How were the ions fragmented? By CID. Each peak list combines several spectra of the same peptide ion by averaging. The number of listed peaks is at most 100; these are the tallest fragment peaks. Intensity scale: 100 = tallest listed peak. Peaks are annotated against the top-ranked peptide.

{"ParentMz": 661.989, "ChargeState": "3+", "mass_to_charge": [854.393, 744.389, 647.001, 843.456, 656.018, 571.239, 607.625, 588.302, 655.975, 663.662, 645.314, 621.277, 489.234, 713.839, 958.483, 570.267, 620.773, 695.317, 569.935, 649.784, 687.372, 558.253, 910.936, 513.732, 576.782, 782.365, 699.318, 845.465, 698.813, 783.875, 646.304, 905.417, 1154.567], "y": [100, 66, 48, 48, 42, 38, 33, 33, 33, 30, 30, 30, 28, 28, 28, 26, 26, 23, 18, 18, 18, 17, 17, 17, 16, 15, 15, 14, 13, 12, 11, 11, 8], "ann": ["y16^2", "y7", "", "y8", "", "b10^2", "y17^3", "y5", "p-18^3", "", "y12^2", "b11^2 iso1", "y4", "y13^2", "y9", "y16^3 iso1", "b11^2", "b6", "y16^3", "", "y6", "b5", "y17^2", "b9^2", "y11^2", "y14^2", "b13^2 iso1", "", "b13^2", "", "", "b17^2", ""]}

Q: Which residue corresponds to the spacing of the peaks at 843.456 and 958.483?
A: The peaks are 115.027 apart, matching aspartate (D) with residue mass 115.027.

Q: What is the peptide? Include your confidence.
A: YLGSHHHGHDVGVVQADR
Assignment confidence: 0.99
Alternatives: none